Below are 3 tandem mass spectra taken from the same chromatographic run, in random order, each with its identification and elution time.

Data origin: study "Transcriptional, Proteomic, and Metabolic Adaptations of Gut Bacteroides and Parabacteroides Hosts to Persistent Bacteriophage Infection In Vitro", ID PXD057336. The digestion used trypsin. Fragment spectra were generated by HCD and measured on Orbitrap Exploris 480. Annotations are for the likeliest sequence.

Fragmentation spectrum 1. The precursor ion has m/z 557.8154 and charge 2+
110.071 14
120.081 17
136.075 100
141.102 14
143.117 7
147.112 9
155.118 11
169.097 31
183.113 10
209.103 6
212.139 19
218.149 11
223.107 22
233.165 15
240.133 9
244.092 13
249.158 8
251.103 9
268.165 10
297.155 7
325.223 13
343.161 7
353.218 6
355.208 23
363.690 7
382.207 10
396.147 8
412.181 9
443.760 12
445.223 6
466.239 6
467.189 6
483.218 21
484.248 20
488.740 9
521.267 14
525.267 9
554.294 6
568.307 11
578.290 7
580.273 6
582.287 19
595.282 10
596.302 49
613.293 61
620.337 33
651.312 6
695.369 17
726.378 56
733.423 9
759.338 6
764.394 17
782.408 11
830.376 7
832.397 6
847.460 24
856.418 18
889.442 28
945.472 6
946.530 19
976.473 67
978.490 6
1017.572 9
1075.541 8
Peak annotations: 521.267 y5, 620.337 y6, 733.423 y7, 847.460 y8, 946.530 y9, 1017.572 y10, 169.097 b2, 268.165 b3, 382.207 b4, 141.102 a2
Candidates:
1. PAVNIVASSTR | near certain
tR = 79.5 min

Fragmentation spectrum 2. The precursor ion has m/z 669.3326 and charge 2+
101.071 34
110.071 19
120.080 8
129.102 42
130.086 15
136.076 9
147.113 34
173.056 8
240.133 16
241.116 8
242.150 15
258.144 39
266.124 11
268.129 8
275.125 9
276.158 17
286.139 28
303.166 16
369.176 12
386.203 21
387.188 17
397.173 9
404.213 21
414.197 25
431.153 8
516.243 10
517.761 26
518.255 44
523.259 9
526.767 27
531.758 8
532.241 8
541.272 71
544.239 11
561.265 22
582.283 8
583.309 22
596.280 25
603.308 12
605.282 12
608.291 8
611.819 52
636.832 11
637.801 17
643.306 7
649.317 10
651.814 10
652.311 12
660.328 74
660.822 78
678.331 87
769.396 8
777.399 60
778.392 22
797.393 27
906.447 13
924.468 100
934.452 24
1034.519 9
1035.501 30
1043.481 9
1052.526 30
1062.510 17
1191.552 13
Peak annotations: 147.113 y1, 276.158 y2, 404.213 y3, 541.272 y4, 678.331 y5, 777.399 y6, 924.468 y7, 1052.526 y8, 526.767 y8^2, 583.309 y9^2, 611.819 y10^2, 173.056 b2, 286.139 b3, 414.197 b4, 561.265 b5, 660.328 b6, 797.393 b7, 934.452 b8, 1062.510 b9, 531.758 b9^2, 1191.552 b10, 596.280 b10^2, 129.102 y1-H2O, 130.086 y1-NH3, 386.203 y3-H2O, 387.188 y3-NH3, 523.259 y4-H2O, 1034.519 y8-H2O, 1035.501 y8-NH3, 517.761 y8-H2O^2, 518.255 y8-NH3^2, 603.308 y10-NH3^2, 268.129 b3-H2O, 397.173 b4-NH3, 544.239 b5-NH3, 643.306 b6-NH3, 258.144 a3, 769.396 a7, 660.822 parent-NH3^2, 242.150 LQ internal, 266.124 HQ internal, 275.125 HH internal, 101.071 immonium Q, 110.071 immonium H, 120.080 immonium F
Candidates:
1. N(+0.98)GLQFVHHQEK | near certain
tR = 42.1 min

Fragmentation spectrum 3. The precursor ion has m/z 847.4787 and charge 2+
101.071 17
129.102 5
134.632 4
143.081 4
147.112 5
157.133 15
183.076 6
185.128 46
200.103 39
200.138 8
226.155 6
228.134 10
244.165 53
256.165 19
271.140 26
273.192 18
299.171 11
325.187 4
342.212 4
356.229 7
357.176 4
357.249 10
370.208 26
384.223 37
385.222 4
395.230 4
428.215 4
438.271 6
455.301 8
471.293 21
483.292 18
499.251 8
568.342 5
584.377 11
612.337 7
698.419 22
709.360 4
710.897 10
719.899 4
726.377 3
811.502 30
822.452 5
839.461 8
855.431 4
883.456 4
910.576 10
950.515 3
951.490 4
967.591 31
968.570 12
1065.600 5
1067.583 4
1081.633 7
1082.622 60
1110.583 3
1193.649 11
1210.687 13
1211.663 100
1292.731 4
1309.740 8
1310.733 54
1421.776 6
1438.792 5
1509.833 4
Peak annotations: 147.112 y1, 244.165 y2, 357.249 y3, 471.293 y4, 584.377 y5, 698.419 y6, 811.502 y7, 910.576 y8, 967.591 y9, 1082.622 y10, 1211.663 y11, 1310.733 y12, 1438.792 y13, 719.899 y13^2, 1509.833 y14, 185.128 b2, 256.165 b3, 384.223 b4, 483.292 b5, 612.337 b6, 883.456 b9, 1110.583 b11, 129.102 y1-H2O, 226.155 y2-H2O, 1065.600 y10-NH3, 1193.649 y11-H2O, 1292.731 y12-H2O, 1421.776 y13-NH3, 710.897 y13-H2O^2, 157.133 a2, 356.229 a4, 455.301 a5, 143.081 AA internal, 200.103 AQ internal, 200.138 QV-CO internal, 228.134 QV internal, 271.140 AAQ internal, 299.171 AQV internal, 325.187 NLP internal, 357.176 QVE internal, 370.208 AAQV internal, 428.215 AQVE internal, 438.271 INLP internal, 101.071 immonium Q
Candidates:
1. IAAQVEN(+0.98)GVLNINLPK | very likely
tR = 87.5 min